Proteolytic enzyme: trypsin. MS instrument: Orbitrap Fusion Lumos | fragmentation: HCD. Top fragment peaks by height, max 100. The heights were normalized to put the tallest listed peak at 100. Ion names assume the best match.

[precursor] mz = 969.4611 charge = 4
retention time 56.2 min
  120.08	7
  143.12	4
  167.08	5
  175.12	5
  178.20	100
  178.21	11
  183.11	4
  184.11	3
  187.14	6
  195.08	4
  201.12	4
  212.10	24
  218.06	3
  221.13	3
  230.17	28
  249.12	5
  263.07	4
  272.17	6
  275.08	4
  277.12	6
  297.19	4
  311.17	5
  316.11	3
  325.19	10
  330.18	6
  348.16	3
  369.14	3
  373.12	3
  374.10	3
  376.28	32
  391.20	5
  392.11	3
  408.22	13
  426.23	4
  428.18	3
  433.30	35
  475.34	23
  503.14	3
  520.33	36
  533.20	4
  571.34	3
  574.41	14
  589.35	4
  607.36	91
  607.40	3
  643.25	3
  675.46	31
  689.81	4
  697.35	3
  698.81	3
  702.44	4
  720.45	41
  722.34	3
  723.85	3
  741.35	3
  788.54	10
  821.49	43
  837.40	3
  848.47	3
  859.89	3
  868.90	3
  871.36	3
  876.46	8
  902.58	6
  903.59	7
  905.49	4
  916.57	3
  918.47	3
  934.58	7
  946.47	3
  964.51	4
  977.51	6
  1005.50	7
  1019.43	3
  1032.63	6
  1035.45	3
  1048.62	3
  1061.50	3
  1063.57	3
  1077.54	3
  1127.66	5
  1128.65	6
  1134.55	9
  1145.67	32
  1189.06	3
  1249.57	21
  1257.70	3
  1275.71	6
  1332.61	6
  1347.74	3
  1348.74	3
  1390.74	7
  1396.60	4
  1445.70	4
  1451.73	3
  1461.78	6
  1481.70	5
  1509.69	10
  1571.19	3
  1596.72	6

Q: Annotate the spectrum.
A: y1 +K(+229.16) (376.28) | y2 +G (433.30) | y3 +S (520.33) | y4 +S (607.36) | y5 +L (720.45) | y6 +T (821.49) | y7 +L (934.58) | y8 +N (1048.62) | y9 +P (1145.67) | y11 +SD (1347.74) | b6 (876.46) | b7 +E (1005.50) | b8 +E (1134.55) | b9 +D (1249.57) | b10 +M(+15.99) (1396.60) | b10++ (698.81) | b11 +L (1509.69) | b12 +S (1596.72) | b17++ (1035.45) | y4-H2O (589.35) | y5-H2O (702.44) | y7-H2O (916.57) | y9-H2O (1127.66) | y9-NH3 (1128.65) | b10-CH4SO (1332.61) | b10-H2O++ (689.81) | b11-CH4SO (1445.70) | b14-H2O++ (868.90) | a6 (848.47) | a7 (977.51) | a11 (1481.70) | internal-LS-H2O (183.11) | internal-PN-CO (184.11) | internal-LS (201.12) | internal-PN (212.10) | internal-GC(+57.02) (218.06) | internal-DM(+15.99) (263.07) | internal-GC(+57.02)G (275.08) | internal-EAD (316.11) | internal-PNL (325.19) | internal-M(+15.99)LS (348.16) | internal-EDM(+15.99)-H2O (374.10) | internal-EDM(+15.99) (392.11) | internal-PNLT (426.23) | whole tag (230.17) | y11 isotope (1348.74)

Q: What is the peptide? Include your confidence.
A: STSENK(+229.16)EEDM(+15.99)LSGTEADAGC(+57.02)GLSDPNLTLSSGK(+229.16), 0.99